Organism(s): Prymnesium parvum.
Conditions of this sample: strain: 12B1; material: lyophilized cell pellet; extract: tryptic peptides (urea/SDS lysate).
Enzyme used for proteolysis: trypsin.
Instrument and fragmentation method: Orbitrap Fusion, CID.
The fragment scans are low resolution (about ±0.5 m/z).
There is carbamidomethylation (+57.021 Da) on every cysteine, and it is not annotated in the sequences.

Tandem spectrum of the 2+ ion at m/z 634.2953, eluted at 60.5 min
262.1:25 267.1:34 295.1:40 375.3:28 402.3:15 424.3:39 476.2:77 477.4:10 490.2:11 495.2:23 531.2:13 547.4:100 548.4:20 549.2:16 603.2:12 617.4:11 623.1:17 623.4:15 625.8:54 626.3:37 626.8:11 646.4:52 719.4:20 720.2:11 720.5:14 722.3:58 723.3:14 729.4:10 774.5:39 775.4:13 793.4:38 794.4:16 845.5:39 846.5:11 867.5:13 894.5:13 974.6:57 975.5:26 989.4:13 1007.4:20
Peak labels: 402.3 b(4), 490.2 y(4), 531.2 b(5)-18, 603.2 b(6)-17, 719.4 y(7), 720.2 y(7) iso1
Ranked matches:
* DANTFASASLDR | 90%
PTMs: none
Calculated monoisotopic mass: 1266.5840 Da
Mass error: -6.3 ppm
Share of listed intensity explained: 8%
Backbone bonds with an ion: 3 of 11
From protein: Coatomer subunit beta' (AB1Y20_023666, A0AB34JF09)
Measured neutral mass: 1266.576 Da
Residues whose order the peaks leave open: D1-T4, A6-A8, S9-R12